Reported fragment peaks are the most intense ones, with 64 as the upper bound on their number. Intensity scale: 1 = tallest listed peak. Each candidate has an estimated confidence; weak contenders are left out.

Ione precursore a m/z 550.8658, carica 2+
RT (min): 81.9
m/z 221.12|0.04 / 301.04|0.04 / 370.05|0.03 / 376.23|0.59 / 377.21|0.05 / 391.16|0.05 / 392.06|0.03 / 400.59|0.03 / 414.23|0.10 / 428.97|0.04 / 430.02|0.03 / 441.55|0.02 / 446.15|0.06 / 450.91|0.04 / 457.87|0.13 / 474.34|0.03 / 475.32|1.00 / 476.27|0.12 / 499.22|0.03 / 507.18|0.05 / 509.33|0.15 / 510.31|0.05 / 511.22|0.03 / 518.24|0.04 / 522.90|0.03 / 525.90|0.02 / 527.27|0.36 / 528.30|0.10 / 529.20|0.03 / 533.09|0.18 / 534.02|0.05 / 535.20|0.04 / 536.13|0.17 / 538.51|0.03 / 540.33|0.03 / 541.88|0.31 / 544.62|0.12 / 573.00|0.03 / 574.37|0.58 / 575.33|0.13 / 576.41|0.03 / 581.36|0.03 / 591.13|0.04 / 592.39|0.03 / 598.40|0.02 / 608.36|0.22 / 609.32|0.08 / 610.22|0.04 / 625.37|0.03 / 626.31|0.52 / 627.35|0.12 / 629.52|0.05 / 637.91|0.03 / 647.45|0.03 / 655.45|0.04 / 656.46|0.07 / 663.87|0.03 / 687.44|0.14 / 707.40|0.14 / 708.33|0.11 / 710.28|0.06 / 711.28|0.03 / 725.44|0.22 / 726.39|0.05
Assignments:
ion	m/z
y1 +K[+229.1629]	376.23
y2 +V	475.32
y3 +V	574.37
y4 +L	687.44
y6++ +NL	457.87
b3 +SVN	301.04
b4 +L	414.23
b5 +L	527.27
b6 +V	626.31
b7 +V	725.44
b5-H2O	509.33
b6-H2O	608.36
b7-H2O	707.40
parent-H2O++	541.88
y1 13C	377.21
y2 13C	476.27
b5 13C	528.30
y3 13C	575.33
b6 13C	627.35
b7 13C	726.39
Top hit: SVNLLVVK[+229.1629]
Reliability: 0.99
Formula: C48[13C]4H94N11[15N]O13; Monoisotopic mass: 1099.7168 Da; Share of listed intensity explained: 71%; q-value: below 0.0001; Residues the ladder does not order: S1-V2

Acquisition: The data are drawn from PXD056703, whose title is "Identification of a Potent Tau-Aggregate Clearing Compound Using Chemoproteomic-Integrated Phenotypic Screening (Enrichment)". Organism: Homo sapiens. Cleaved with trypsin. Fragment spectra were generated by CID and measured on Orbitrap Fusion Lumos. Fragments were measured at unit resolution, so match them within 0.5 m/z.